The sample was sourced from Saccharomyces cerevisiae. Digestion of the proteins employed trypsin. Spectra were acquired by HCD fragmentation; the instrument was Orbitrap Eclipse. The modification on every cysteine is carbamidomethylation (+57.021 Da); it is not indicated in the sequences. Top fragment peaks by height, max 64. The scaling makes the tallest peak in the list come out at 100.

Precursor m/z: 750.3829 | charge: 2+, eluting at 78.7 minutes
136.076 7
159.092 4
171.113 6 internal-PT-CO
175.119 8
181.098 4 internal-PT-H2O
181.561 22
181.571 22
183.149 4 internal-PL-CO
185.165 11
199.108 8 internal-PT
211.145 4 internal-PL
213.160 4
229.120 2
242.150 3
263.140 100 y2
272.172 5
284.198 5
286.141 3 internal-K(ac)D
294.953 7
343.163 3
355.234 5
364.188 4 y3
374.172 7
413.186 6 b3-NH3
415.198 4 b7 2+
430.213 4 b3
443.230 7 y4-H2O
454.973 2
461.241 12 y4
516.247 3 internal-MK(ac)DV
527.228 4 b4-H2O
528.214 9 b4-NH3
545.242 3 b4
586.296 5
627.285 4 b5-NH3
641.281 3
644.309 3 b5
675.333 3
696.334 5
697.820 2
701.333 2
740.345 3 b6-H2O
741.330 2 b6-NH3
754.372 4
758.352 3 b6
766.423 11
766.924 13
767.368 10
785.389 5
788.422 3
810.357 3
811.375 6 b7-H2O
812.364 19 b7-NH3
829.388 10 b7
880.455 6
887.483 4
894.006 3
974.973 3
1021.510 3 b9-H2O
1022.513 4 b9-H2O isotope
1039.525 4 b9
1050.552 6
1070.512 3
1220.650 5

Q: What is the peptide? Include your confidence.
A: QMK(ac)DVNAPLPTPF
Certainty: 99%
Could also be: none found

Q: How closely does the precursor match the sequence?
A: Calculation gives m/z 750.3818, hence an error of +1.5 ppm.

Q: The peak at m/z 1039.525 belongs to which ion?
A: m/z 1039.525 is b9: the first 9 residues (QMKDVNAPL), charge 1+.

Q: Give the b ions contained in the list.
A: b3, b4, b5, b6, b7 and b9.